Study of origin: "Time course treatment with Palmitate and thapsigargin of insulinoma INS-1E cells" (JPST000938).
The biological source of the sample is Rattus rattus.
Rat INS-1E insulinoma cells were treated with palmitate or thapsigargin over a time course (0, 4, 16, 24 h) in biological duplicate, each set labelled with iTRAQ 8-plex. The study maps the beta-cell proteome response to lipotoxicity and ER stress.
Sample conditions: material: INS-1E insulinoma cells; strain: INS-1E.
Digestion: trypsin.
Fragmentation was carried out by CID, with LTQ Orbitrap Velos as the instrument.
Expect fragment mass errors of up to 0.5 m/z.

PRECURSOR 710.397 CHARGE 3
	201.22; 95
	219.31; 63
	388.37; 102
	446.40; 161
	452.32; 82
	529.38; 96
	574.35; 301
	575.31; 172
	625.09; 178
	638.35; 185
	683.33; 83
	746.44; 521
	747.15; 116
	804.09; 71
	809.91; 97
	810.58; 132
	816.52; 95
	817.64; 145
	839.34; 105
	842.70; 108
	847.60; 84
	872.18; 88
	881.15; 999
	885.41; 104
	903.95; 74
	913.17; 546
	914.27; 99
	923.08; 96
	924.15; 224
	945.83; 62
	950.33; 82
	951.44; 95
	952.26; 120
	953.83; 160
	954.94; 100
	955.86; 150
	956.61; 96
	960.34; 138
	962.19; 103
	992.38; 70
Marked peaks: 446.40 y(4), 817.64 y(7), 746.44 y(10)^2+, 804.09 y(11)^2+, 839.34 y(12)^2+, 452.32 b(1), 638.35 b(3), 842.70 b(9)^2+
Interpretation: (+304.21)-M(+15.99)ADLEK(+304.21)LEEALSR - 0.99
Calculated monoisotopic mass: 2128.1659 Da; Bond coverage: 5 of 12; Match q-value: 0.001; From protein: Leucine zipper protein 1 (Luzp1, Q9ESV1); Position in protein: 117-129; Order not shown by the fragments: L4-K6, L7-E9, A10-R13